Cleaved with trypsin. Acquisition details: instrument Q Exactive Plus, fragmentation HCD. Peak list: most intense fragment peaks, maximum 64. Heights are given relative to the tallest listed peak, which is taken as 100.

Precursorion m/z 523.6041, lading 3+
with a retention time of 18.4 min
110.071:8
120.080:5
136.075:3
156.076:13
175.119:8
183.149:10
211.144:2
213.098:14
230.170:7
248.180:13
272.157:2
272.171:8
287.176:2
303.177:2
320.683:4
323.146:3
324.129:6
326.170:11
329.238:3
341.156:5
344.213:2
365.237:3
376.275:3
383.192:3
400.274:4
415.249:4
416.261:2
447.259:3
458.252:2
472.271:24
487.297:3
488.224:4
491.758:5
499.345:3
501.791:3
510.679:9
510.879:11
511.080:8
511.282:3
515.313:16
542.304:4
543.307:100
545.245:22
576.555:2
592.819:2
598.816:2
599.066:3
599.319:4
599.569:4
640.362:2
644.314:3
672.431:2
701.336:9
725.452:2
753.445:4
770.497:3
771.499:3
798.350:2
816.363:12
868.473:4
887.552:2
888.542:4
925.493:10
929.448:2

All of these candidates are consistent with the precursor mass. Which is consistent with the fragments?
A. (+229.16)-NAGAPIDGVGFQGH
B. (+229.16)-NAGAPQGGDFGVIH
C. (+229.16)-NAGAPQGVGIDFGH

A, namely (+229.16)-NAGAPIDGVGFQGH. The counts of b and y ions that match are 17 for A, 7 for B and 8 for C.

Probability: 99%
Peak assignments: b4 (543.307) | b3 (472.271) | y5 (545.245) | a4 (515.313) | y2 (213.098) | y1 (156.076) | y8 (816.363) | internal-PID (326.170) | b8 (925.493) | internal-PI-CO (183.149) | y7 (701.336) | Imm-H (110.071) | whole tag (230.170) | y3-NH3 (324.129) | y3 (341.156) | Imm-F (120.080) | b6 (753.445) | b7 (868.473) | b2 (415.249) | y4 (488.224) | y3-H2O (323.146) | y6 (644.314) | internal-PIDG (383.192) | y9 (929.448) | a6 (725.452) | internal-PI (211.144) | b1 (344.213) | y8-H2O (798.350) | b5 (640.362)